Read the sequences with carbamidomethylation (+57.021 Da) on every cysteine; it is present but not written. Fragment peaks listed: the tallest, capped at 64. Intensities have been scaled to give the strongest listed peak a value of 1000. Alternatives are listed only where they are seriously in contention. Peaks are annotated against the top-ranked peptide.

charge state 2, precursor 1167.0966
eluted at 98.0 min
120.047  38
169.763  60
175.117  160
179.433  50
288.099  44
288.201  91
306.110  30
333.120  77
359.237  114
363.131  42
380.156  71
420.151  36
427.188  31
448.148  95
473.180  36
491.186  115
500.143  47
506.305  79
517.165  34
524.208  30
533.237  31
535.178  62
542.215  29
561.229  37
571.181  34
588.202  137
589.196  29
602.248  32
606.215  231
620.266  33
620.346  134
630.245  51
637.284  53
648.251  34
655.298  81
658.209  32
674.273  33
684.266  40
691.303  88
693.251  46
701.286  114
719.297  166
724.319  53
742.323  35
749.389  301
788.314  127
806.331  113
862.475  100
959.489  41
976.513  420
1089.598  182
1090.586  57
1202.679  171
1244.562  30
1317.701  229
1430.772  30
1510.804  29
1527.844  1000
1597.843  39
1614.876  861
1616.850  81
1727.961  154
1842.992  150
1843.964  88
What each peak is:
  175.117 y1
  288.099 b3-H2O
  288.201 y2
  306.110 b3
  333.120 internal-M[Oxidation]GQ
  359.237 y3
  363.131 b4
  420.151 internal-SM[Oxidation]GQ
  427.188 b5-CH4SO
  448.148 internal-M[Oxidation]GQD
  473.180 b5-H2O
  491.186 b5
  506.305 y4
  542.215 b6-CH4SO
  588.202 b6-H2O
  606.215 b6
  620.346 y5
  655.298 b7-CH4SO
  691.303 a7
  701.286 b7-H2O
  719.297 b7
  749.389 y6
  788.314 b8-H2O
  806.331 b8
  862.475 y7
  959.489 y8-NH3
  976.513 y8
  1089.598 y9
  1202.679 y10
  1244.562 b12
  1317.701 y11
  1510.804 y13-NH3
  1527.844 y13
  1597.843 y14-NH3
  1614.876 y14
  1727.961 y15
  1842.992 y16
Match: ASM[Oxidation]GQDISPIDLINIENFALR (confidence 99%)
Modifications: oxidation on M3; Elemental formula: C101H165N27O34S; Calculated monoisotopic mass: 2332.1733 Da; Precursor mass error: +2.3 ppm; Intensity explained: 83%; Backbone bonds with an ion: 17 of 20; From protein: Nucleolar protein 56 (AXG93_2415s1090, A0A176VUP9); Position in protein: 297-317; Observed mass: 2332.179 Da

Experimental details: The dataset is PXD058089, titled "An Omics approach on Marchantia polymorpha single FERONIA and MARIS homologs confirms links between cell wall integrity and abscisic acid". Organism: Marchantia polymorpha. Conditions of this sample: run type: fraction series; material: thallus with rhizoids; pooled conditions: Tak-1, Tak-2, Mpfer-1, Mpmri-1; extract: strong cation exchange fractionation; fraction: SCX fraction 5. The peptides come from proteins digested with trypsin. MS instrument: Q Exactive Plus | fragmentation: HCD.